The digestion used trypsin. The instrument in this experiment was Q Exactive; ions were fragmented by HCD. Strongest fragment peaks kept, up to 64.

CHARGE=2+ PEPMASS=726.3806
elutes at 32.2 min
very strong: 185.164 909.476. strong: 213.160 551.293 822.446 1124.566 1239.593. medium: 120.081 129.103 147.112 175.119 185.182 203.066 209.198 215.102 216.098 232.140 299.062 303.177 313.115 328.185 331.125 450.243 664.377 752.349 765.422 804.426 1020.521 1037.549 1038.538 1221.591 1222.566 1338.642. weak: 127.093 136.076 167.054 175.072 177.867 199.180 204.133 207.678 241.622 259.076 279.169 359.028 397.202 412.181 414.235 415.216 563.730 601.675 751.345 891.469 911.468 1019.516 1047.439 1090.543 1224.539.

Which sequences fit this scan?
LVDSQSGTITFAGR
Estimated confidence: 99%

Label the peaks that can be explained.
120.081 is imm. F, 175.072 is int. DS-CO, 175.119 is y1, 185.164 is a2, 203.066 is int. DS, 213.160 is b2, 215.102 is int. VD, 216.098 is int. SQ, 232.140 is y2, 303.177 is y3, 313.115 is int. DSQ-H2O, 328.185 is b3, 331.125 is int. DSQ, 397.202 is b4-H2O, 415.216 is b4, 450.243 is y4, 551.293 is y5, 664.377 is y6, 765.422 is y7, 804.426 is y8-H2O, 822.446 is y8, 891.469 is y9-H2O, 909.476 is y9, 1019.516 is y10-H2O, 1124.566 is y11, 1221.591 is y12-H2O, 1222.566 is y12-NH3, 1239.593 is y12

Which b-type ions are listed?
b2, b3 and b4.

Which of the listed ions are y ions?
y1, y2, y3, y4, y5, y6, y7, y8, y9, y11 and y12.

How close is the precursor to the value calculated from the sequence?
The deviation from the calculated m/z of 726.3781 is +3.5 ppm.

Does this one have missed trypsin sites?
No.